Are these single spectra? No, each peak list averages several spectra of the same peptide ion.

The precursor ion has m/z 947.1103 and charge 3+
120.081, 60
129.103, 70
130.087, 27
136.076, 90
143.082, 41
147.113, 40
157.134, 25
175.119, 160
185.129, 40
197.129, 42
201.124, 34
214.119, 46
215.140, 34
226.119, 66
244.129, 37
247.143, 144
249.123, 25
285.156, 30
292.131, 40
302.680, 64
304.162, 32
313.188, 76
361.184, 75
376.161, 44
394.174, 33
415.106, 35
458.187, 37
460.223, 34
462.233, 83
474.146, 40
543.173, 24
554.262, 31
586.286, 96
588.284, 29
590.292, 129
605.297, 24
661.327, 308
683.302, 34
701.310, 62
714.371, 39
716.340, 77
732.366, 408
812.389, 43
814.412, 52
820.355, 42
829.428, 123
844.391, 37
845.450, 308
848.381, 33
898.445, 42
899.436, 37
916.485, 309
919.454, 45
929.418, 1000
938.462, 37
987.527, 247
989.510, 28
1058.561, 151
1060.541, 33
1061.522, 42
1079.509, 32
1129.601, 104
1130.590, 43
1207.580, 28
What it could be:
* LAQM[+15.9949]QQLSYQDDDSAAAAALAAQTGER (0.99)
Mods: oxidation on M4 | Molecular formula: C116H187N35O46S | Calculated mass: 2838.3090 Da | Matched intensity: 51% | Bonds covered: 18 of 26 | Residues the ladder does not order: L1-A2, S8-Q10, D11-A15
Annotation:
- 175.119: y1+
- 304.162: y2+
- 361.184: y3+
- 462.233: y4+
- 590.292: y5+
- 661.327: y6+
- 732.366: y7+
- 845.450: y8+
- 987.527: y10+
- 1058.561: y11+
- 1129.601: y12+
- 185.129: b2+
- 313.188: b3+
- 460.223: b4+
- 588.284: b5+
- 716.340: b6+
- 829.428: b7+
- 1207.580: b10+
- 898.445: b8-H2O+
- 899.436: b8-NH3+
- 157.134: a2+
- 143.082: AA internal
- 201.124: LS internal
- 214.119: AAA internal
- 285.156: AAAA internal
- 292.131: YQ internal
- 474.146: QDDD internal
- 136.076: imm(Y)
- 1130.590: y12+ isotope

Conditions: Sample source (organism): Escherichia coli. Ions fragmented via HCD.